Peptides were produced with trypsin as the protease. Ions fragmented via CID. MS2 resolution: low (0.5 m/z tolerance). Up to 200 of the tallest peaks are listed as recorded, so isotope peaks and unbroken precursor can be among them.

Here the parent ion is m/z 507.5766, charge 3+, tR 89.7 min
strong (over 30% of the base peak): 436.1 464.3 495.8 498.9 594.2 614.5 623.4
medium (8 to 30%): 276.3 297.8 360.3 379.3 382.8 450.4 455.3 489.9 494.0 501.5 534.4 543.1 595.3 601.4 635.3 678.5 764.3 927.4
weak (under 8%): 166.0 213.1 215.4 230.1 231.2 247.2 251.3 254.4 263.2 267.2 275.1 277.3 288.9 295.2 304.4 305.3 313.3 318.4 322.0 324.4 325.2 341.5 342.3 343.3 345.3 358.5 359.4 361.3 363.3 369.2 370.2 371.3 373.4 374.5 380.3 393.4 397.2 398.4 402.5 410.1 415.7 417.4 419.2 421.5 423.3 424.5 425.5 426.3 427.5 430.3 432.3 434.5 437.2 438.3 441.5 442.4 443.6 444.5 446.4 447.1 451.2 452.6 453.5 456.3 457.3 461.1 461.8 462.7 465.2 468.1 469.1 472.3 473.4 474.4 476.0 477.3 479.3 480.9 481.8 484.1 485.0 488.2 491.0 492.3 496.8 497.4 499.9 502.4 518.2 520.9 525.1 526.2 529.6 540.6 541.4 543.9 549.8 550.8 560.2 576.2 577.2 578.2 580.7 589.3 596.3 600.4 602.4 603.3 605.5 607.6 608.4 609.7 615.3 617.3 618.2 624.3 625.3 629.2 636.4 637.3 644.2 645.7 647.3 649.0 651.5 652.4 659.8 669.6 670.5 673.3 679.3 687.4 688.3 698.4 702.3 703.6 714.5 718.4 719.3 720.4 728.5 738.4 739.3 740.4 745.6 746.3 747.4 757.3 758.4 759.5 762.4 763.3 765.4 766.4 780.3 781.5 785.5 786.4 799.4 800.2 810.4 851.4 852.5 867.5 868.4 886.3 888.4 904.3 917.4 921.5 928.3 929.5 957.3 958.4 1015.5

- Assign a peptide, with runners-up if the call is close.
  #1 FKFPDEYSANRF: 0.99

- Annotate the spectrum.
  276.3 b2; 297.8 y5^2+; 379.3 y6^2+; 382.8 b6^2+; 436.1 y3; 437.2 y3 isotope; 455.3 b7-H2O^2+; 464.3 b7^2+; 498.9 b8-H2O^2+; 534.4 b9-H2O^2+; 543.1 b9^2+; 594.2 y5; 595.3 y5 isotope; 617.3 b5-H2O; 618.2 b5-H2O isotope; 623.4 y10^2+; 635.3 b5; 636.4 b5 isotope; 678.5 b11^2+ or y11-H2O^2+; 757.3 y6; 764.3 b6; 765.4 b6 isotope; 886.3 y7; 927.4 b7; 928.3 b7 isotope

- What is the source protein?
  Signal peptidase complex subunit 3 (CGI_10015014, K1P9Q2), residues 168 to 179; it is shared, with other genes numbering 2.

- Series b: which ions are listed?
  b2, b5, b6, b7 and b9.

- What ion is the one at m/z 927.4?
  The signal at m/z 927.4 corresponds to b7, namely the first 7 residues (FKFPDEY), charge 1+.

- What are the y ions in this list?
  y3, y5, y6, y7 and y10.